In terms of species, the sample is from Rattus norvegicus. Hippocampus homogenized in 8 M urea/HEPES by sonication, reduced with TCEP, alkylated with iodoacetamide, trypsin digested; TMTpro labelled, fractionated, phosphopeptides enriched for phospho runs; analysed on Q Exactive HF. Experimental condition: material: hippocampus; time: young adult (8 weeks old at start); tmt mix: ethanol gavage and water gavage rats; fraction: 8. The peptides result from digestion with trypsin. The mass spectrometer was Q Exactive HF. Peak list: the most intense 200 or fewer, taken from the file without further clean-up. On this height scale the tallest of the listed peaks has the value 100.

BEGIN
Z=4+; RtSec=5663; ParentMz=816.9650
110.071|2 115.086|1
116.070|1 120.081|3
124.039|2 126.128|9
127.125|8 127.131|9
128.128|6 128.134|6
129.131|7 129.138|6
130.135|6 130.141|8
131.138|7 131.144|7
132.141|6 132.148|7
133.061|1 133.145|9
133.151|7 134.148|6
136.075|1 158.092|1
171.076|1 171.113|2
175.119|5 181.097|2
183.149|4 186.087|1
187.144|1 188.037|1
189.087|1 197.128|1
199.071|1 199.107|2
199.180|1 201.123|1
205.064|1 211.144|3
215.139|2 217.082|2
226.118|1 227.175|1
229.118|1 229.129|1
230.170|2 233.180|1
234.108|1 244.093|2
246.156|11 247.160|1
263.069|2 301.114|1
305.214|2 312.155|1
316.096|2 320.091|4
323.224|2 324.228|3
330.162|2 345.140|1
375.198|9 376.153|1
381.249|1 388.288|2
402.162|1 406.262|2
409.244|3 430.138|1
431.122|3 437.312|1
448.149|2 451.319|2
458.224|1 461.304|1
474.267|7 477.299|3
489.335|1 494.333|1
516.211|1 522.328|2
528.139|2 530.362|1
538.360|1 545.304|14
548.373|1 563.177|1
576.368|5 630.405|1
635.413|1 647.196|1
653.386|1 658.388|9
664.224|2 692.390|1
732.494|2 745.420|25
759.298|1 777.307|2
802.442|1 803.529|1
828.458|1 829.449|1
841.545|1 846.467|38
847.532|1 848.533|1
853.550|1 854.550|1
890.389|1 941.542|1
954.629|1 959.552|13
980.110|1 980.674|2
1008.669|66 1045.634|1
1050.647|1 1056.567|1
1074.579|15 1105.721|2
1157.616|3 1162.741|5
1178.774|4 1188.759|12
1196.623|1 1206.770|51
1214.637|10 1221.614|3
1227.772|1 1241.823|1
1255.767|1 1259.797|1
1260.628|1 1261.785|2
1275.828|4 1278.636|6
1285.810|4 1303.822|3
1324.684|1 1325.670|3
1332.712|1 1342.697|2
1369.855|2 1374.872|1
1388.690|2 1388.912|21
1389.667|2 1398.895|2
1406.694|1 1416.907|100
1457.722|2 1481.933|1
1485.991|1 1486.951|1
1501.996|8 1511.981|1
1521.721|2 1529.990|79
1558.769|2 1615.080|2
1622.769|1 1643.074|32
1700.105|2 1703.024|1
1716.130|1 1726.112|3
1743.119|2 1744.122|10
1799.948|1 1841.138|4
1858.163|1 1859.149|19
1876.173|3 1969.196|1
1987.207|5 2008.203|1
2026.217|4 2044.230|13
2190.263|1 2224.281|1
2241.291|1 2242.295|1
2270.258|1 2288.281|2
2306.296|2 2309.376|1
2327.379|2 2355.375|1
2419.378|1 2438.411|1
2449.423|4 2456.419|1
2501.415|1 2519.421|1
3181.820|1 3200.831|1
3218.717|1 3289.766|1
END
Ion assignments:
- 126.128: tag reporter
- 127.125: tag reporter
- 127.131: tag reporter
- 128.128: tag reporter
- 128.134: tag reporter
- 129.131: tag reporter
- 129.138: tag reporter
- 130.135: tag reporter
- 130.141: tag reporter
- 131.138: tag reporter
- 131.144: tag reporter
- 132.141: tag reporter
- 132.148: tag reporter
- 133.145: tag reporter
- 133.151: tag reporter
- 134.148: tag reporter
- 158.092: y1-NH3
- 171.076: TS-H2O internal
- 171.113: AV internal
- 175.119: y1
- 181.097: PT-H2O internal
- 183.149: PI-CO internal
- 186.087: QG internal
- 187.144: LT-CO internal
- 189.087: TS internal
- 197.128: LT-H2O internal
- 199.071: TD-H2O internal
- 199.107: PT internal
- 199.180: II-CO internal
- 201.123: SL internal
- 205.064: GM(ox) internal
- 211.144: PI internal
- 215.139: LT internal
- 217.082: TD internal
- 227.175: II internal
- 229.118: DL internal
- 229.129: y2-NH3
- 244.093: DQ internal
- 246.156: y2
- 247.160: y2 iso1
- 263.069: M(ox)D internal
- 301.114: DQG internal
- 305.214: intact tag
- 320.091: GM(ox)D internal
- 324.228: PII internal
- 345.140: TDQ internal
- 375.198: y3
- 376.153: M(ox)DL internal
- 402.162: TDQG internal
- 406.262: b1
- 409.244: PTPI internal
- 437.312: PIIL internal
- 448.149: DQGM(ox) internal
- 458.224: LTDQ internal
- 474.267: y4
- 477.299: b2
- 522.328: PTPII internal
- 530.362: K(tmtpro)P internal
- 538.360: PIILT internal
- 545.304: y5
- 548.373: a3
- 576.368: b3
- 635.413: PTPIIL internal
- 653.386: PIILTD internal
- 658.388: y6
- 745.420: y7
- 828.458: y8-H2O
- 846.467: y8
- 941.542: y9-H2O
- 959.552: y9
- 980.674: a4
- 1008.669: b4
- 1056.567: y10-H2O
- 1074.579: y10
- 1105.721: b5
- 1157.616: y11-CH4SO
- 1178.774: a6
- 1188.759: b6-H2O
- 1206.770: b6
- 1214.637: y12-CH4SO
- 1221.614: y11
- 1260.628: y12-H2O
- 1275.828: a7
- 1278.636: y12
- 1285.810: b7-H2O
- 1303.822: b7
- 1342.697: y13-CH4SO
- 1388.690: y13-H2O
- 1388.912: a8
- 1389.667: y13-NH3
- 1398.895: b8-H2O
- 1406.694: y13
- 1416.907: b8
- 1457.722: y14-CH4SO
- 1501.996: a9
- 1511.981: b9-H2O
- 1521.721: y14
- 1529.990: b9
- 1558.769: y15-CH4SO
- 1615.080: a10
- 1622.769: y15
- 1643.074: b10
- 1716.130: a11
- 1726.112: b11-H2O
- 1744.122: b11
- 1841.138: b12-H2O
- 1859.149: b12
- 1969.196: b13-H2O
- 1987.207: b13
- 2026.217: b14-H2O
- 2044.230: b14
- 2242.295: b16-CH4SO
- 2288.281: b16-H2O
- 2306.296: b16
- 2355.375: b17-CH4SO
- 2419.378: b17
- 2456.419: b18-CH4SO
Possible identities:
- (tmtpro)-TAVK(tmtpro)PTPIILTDQGM(ox)DLTSLAVEAR - 0.99
Mods: a TMTpro tag on the N-terminus, a TMTpro tag on K4 and oxidation on M15 | Molecular formula: C131[13C]14H248N32[15N]4O45S | Cleavages seen: 24 of 24 | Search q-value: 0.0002 | Protein match: Protein bassoon (Bsn, O88778) | Species: Rattus norvegicus | Stretches of unproven order: none